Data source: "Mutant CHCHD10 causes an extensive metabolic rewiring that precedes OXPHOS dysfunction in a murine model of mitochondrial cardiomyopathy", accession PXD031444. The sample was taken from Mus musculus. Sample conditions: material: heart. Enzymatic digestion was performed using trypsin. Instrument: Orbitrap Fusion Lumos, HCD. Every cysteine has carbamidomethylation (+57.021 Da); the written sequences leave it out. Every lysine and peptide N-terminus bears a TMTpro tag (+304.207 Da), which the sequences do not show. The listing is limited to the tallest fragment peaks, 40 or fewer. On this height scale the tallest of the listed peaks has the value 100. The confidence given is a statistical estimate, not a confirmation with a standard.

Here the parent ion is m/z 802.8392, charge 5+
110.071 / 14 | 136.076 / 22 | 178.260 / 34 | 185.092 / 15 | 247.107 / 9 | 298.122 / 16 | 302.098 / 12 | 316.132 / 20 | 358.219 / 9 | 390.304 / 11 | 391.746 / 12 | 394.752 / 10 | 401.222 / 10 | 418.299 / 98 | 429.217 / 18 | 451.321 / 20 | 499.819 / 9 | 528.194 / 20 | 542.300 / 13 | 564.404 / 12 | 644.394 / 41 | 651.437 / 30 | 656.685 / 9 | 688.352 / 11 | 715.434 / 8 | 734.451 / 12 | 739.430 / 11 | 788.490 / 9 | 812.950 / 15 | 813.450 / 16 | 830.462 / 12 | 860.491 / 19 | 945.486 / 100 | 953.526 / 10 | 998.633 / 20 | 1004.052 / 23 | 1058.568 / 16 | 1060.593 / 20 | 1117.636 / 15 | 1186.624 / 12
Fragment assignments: {"y1 +K": 451.321, "y2 +L": 564.404, "y3 +S": 651.437, "y4 +H": 788.490, "y4^2+": 394.752, "y6 +PL": 998.633, "y6^2+": 499.819, "y10^2+": 734.451, "y12^2+ +HD": 860.491, "y14^2+ +AD": 953.526, "y15^2+ +T": 1004.052, "y16^2+ +L": 1060.593, "b1 +L": 418.299, "b3 +PE": 644.394, "b4 +A": 715.434, "b5 +D": 830.462, "b6 +D": 945.486, "b7 +I": 1058.568, "b8 +Q": 1186.624, "a1": 390.304, "internal-PS": 185.092, "internal-PSM-H2O": 298.122, "internal-ADD": 302.098, "internal-PSM": 316.132, "internal-MLL": 358.219, "internal-PSML": 429.217, "internal-PEADD": 528.194, "internal-PSMLL": 542.300, "imm H": 110.071, "imm Y": 136.076}
Possible identities:
  LPEADDIQYPSMLLLTADHDDRVVPLHSLK | 99%
Modified residues: only the fixed ones | Chemical formula: C167[13C]14H291N41[15N]4O54S | Monoisotopic mass: 4009.1480 Da | Error: +2.9 ppm | Bond coverage: 17 of 29 | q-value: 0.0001 | Source protein: Prolyl endopeptidase (Prep, Q9QUR6) | Taxon: Mus musculus | Precursor neutral mass: 4009.160 Da